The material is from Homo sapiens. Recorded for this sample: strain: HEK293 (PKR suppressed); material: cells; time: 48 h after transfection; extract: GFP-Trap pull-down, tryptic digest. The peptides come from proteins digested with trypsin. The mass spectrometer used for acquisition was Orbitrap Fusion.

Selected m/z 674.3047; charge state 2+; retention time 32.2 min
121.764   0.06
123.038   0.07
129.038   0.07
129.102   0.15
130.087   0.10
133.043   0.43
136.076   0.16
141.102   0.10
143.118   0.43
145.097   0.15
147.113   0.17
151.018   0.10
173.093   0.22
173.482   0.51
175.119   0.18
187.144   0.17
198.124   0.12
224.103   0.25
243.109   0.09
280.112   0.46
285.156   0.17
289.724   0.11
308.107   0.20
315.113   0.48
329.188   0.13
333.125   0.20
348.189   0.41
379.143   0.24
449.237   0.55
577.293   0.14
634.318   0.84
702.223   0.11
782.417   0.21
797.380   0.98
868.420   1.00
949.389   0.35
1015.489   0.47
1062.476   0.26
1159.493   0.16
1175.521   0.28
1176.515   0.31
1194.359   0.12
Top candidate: ATC[Carbamidomethyl]FAYGQTGSGK (prob. 0.99)
Modified residues: carbamidomethylation on C3 | Chemical formula: C57H86N16O20S | Monoisotopic mass: 1346.5925 Da | Precursor error: +1.7 ppm | Share of listed intensity explained: 68% | Backbone bonds with an ion: 9 of 12 | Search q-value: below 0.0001 | Neutral mass: 1346.595 Da | Order not fixed by the main ion series: A1-T2, G10-G12
Assignments: y1-H2O = 129.10; y1-NH3 = 130.09; Imm-C(cam) = 133.04; Imm-Y = 136.08; a2 = 145.10; y1 = 147.11; b2 = 173.09; internal C[Carbamidomethyl]F-CO = 280.11; internal C[Carbamidomethyl]F = 308.11; b3-H2O = 315.11; b3 = 333.13; y4 = 348.19; internal C[Carbamidomethyl]FA = 379.14; y5 = 449.24; y6 = 577.29; y7 = 634.32; y8 = 797.38; y9 = 868.42; y10 = 1015.49; y11 = 1175.52; y11 isotope = 1176.52